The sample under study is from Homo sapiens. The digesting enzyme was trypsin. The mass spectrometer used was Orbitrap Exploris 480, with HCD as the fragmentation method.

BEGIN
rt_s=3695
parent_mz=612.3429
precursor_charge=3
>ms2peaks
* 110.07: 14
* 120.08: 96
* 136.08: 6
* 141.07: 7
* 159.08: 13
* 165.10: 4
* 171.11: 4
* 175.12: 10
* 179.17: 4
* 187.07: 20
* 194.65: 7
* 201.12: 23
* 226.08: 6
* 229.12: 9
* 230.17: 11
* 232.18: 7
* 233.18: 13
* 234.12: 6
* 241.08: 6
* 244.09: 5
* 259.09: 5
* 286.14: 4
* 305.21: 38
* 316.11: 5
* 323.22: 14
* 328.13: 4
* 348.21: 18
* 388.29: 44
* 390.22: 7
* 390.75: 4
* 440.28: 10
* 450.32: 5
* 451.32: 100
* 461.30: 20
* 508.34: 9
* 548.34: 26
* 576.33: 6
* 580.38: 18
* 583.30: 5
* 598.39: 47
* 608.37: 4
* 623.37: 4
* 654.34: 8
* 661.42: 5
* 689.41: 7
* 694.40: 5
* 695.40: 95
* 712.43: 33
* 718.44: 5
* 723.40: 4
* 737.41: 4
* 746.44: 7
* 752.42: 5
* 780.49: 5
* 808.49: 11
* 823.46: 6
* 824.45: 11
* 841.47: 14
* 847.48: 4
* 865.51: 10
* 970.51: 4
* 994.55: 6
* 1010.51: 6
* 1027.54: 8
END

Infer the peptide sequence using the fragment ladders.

For the precursor at m/z 612.3429 in charge state 3+, the neutral mass is 1834.007 Da.

In the y series, reading runs from the C-terminus and begins at water plus a proton (19.018):
y1 451.32: +432.30 = K(+304.21)
y2 598.39: +147.07 = F
y3 712.43: +114.04 = N
y4 841.47: +129.04 = E
y5 970.51: +129.04 = E
y6 1027.54: +57.03 = G
Spacing between the final y ion and MH+: 807.47 = a gap, not read here

Beginning at a proton (1.007), read the b ions from the N-terminus:
b2 580.38: +579.37 = possibly F + K(+304.21) (order not shown)
b3 695.40: +115.02 = D
b4 808.49: +113.09 = L/I
b5 865.51: +57.02 = G
b6 994.55: +129.04 = E

That gives <579.37>DLGEENFK[+304.2071]; these steps do not settle the rest. L is written for L/I.

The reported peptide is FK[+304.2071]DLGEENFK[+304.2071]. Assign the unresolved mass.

Gap 579.37 -> FK[+304.2071] (579.371)
Its calculated mass is 1834.012 Da, and the precursor gives 1834.007.

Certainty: 99%
Interpreted peaks:
imm F 120.08
internal-GE-CO 159.08
internal-LG 171.11
internal-GE 187.07
internal-DL-CO 201.12
internal-EN-H2O 226.08
internal-DL 229.12
internal-EE-H2O 241.08
internal-EN 244.09
internal-EE 259.09
internal-DLG 286.14
whole tag 305.21
internal-GEE 316.11
b3++ 348.21
y1 451.32
internal-K[+304.2071]D 548.34
b2 580.38
y2 598.39
internal-K[+304.2071]DL 661.42
b3 695.40
y3 712.43
internal-K[+304.2071]DLG 718.44
a4 780.49
b4 808.49
y4-H2O 823.46
y4-NH3 824.45
y4 841.47
b5 865.51
y5 970.51
b6 994.55
y6-NH3 1010.51
y6 1027.54